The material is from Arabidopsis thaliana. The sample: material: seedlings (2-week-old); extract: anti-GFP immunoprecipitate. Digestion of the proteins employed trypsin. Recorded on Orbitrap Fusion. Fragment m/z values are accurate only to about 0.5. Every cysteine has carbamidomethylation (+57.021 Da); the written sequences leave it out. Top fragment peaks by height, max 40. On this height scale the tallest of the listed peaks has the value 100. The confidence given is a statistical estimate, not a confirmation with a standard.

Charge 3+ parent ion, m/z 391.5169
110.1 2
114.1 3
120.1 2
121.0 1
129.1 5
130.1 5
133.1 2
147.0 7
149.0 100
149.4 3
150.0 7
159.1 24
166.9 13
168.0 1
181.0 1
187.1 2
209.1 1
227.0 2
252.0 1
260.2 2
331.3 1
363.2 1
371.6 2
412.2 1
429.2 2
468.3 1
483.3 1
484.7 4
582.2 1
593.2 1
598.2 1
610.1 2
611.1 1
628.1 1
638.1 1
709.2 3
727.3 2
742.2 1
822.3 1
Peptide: SVEDCNHALK
ID confidence: 99%
Theoretical neutral mass: 1171.5292 Da
Precursor mass error: -0.3 ppm
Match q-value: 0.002
Organism: Arabidopsis thaliana
Measured neutral mass: 1171.529 Da
Peaks accounted for: 147.0: y1 | 129.1: y1-H2O | 130.1: y1-NH3 | 484.7: y8-H2O 2+ | 159.1: a2 | 110.1: immonium H